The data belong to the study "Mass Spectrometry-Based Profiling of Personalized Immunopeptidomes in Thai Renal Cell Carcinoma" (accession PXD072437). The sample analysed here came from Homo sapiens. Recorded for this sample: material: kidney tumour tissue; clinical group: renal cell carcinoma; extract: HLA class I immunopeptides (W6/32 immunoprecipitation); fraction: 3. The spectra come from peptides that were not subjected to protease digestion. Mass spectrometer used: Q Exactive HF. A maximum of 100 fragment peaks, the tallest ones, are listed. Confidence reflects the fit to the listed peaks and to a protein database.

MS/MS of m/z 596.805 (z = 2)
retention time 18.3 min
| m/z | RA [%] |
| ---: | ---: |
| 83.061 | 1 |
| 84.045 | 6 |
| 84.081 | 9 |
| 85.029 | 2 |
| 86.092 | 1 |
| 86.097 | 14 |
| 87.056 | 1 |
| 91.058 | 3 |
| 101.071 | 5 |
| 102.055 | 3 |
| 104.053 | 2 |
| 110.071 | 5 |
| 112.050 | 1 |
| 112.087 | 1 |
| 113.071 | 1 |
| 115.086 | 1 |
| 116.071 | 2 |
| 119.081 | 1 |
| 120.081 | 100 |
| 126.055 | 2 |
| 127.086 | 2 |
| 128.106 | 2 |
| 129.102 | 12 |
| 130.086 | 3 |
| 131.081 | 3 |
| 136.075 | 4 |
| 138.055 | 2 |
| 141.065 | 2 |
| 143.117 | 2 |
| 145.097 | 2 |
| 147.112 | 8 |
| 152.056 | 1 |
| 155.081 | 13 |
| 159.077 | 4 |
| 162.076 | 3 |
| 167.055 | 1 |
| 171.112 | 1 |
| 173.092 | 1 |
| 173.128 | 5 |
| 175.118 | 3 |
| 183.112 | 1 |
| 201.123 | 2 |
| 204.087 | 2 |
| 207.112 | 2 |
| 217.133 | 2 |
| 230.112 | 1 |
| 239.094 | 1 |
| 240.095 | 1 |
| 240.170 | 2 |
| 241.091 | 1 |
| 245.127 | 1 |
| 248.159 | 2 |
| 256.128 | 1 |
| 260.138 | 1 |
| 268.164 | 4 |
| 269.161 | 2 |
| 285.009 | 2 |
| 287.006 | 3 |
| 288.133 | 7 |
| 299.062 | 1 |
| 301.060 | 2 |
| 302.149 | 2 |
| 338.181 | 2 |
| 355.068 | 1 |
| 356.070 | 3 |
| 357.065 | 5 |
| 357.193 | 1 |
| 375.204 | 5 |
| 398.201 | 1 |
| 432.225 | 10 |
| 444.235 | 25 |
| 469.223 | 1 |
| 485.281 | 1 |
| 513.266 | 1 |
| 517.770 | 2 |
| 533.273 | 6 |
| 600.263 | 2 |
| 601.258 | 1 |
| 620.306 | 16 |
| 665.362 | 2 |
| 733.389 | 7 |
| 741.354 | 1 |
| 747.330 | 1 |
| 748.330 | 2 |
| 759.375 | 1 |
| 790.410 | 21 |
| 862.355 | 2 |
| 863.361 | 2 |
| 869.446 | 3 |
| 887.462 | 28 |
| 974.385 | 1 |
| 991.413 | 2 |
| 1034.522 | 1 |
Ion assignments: 147.112 [y1], 375.204 [y3], 432.225 [y4], 533.273 [y5], 620.306 [y6], 733.389 [y7], 790.410 [y8], 887.462 [y9], 444.235 [y9++], 1034.522 [y10], 517.770 [y10++], 159.077 [b2], 129.102 [y1-H2O], 130.086 [y1-NH3], 357.193 [y3-H2O], 869.446 [y9-H2O], 141.065 [b2-H2O], 288.133 [b3-H2O], 131.081 [a2], 127.086 [PG-CO internal], 143.117 [GI-CO internal], 155.081 [PG internal], 171.112 [GI internal], 173.128 [IS-CO internal], 183.112 [IS-H2O internal], 201.123 [IS internal], 217.133 [FP-CO internal], 245.127 [FP internal], 256.128 [TGP internal], 268.164 [PGI internal], 302.149 [FPG internal], 513.266 [PGISTG internal], 84.081 [imm K-NH3], 86.097 [imm L/I], 104.053 [imm M], 120.081 [imm F]
Matches:
  ASFPGISTGPMK | 0.99
Mods: none
Cleavages seen: 9 of 11
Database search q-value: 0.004
From protein: Laminin subunit beta-1 (LAMB1, P07942)
Protein positions: 172-183
Protein's organism: Homo sapiens